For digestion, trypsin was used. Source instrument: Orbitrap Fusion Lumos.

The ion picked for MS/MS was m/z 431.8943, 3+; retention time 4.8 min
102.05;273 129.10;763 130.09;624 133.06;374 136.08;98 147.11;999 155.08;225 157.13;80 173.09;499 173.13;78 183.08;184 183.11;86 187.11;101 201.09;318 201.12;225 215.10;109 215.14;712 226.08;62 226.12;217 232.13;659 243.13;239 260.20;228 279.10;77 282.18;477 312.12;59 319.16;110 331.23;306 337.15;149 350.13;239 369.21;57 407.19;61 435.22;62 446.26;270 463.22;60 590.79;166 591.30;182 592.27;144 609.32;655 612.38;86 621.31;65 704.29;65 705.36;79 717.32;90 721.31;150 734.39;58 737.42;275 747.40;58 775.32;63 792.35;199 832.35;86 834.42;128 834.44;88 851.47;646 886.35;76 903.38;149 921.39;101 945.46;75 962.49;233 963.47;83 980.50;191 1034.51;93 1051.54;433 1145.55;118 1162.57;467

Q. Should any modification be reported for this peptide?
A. Nope.

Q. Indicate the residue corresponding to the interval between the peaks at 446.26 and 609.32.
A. The gap comes to 163.06. The residue that fits is tyrosine (Y), residue mass 163.06.

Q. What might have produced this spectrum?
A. IEAENKYDAIK
P(correct): 99%
Also possible: none

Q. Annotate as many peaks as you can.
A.
m/z 102.05: imm E
m/z 129.10: y1-H2O
m/z 130.09: y1-NH3
m/z 136.08: imm Y
m/z 147.11: y1
m/z 173.09: int EA-CO
m/z 183.08: int EA-H2O
m/z 201.09: int EA
m/z 215.14: a2
m/z 243.13: b2
m/z 260.20: y2
m/z 279.10: int YD
m/z 331.23: y3
m/z 350.13: int YDA
m/z 369.21: y6++
m/z 407.19: int KYD
m/z 446.26: y4
m/z 463.22: int YDAI
m/z 590.79: y10++
m/z 609.32: y5
m/z 737.42: y6
m/z 834.44: y7-NH3
m/z 851.47: y7
m/z 962.49: y8-H2O
m/z 963.47: y8-NH3
m/z 980.50: y8
m/z 1034.51: y9-NH3
m/z 1051.54: y9
m/z 1162.57: y10-H2O

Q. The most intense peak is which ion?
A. The ion y1 gives the peak at m/z 147.11; it corresponds to the last residue (K), charge 1+.

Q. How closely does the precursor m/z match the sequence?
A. Expected m/z 431.8944; deviation -0.1 ppm.

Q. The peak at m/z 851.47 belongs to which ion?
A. m/z 851.47 is identified as y7, representing the last 7 residues (NKYDAIK), charge 1+.

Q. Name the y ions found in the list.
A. y1, y2, y3, y4, y5, y6, y7, y8, y9 and y10.